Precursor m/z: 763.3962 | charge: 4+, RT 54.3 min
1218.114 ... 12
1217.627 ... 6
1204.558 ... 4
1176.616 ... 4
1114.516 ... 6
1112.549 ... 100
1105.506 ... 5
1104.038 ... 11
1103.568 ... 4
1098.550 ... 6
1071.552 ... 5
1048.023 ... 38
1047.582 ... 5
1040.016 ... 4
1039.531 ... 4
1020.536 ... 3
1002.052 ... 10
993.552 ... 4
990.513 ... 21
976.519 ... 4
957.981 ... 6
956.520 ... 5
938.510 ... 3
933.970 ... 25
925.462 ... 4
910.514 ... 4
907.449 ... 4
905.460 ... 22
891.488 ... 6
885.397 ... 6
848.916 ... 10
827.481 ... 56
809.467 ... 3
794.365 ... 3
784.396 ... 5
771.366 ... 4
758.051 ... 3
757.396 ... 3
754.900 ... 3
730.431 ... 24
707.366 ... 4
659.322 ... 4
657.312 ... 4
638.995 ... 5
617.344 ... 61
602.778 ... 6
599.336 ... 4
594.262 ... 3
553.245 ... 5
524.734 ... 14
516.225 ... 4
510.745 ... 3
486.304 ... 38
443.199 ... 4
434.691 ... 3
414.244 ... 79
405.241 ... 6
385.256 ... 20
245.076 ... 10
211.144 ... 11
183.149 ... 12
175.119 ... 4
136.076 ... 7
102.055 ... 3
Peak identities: 102.055 is immonium E | 136.076 is immonium Y | 175.119 is y(1) | 183.149 is internal PL-CO | 211.144 is internal PL | 245.076 is internal DE | 385.256 is y(3) | 405.241 is y(7)-H2O 2+ | 414.244 is y(7) 2+ | 434.691 is b(8)-NH3 2+ | 443.199 is b(8) 2+ | 486.304 is y(4) | 516.225 is b(9)-NH3 2+ | 524.734 is b(9) 2+ | 553.245 is b(10) 2+ | 594.262 is b(11)-NH3 2+ | 599.336 is y(5)-H2O | 602.778 is b(11) 2+ | 617.344 is y(5) | 657.312 is b(6) | 659.322 is b(12) 2+ | 730.431 is y(6) | 771.366 is b(7) | 784.396 is b(14) 2+ | 809.467 is y(7)-H2O | 827.481 is y(7) | 848.916 is b(15) 2+ | 885.397 is b(8) | 905.460 is b(16) 2+ | 925.462 is b(17)-NH3 2+ | 933.970 is b(17) 2+ | 938.510 is y(8)-H2O | 956.520 is y(8) | 990.513 is b(18) 2+ | 993.552 is y(18)-NH3 2+ | 1002.052 is y(18) 2+ | 1048.023 is b(19) 2+ | 1071.552 is y(9) | 1104.038 is b(20)-NH3 2+ | 1112.549 is b(20) 2+ | 1204.558 is b(11) | 1217.627 is b(22) 2+
Proposed peptide: GRPNTMNNYGVLLHELGLDEPLMTPLR
Conf.: almost certain
Other candidates: none found
Modifications: none | Molecular formula: C133H216N38O40S2 | Error: +2.6 ppm | Observed mass: 3049.556 Da

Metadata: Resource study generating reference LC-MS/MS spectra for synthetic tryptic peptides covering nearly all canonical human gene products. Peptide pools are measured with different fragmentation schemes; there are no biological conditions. The sample: run type: standard. Fragmentation = HCD. Material: synthetic peptides.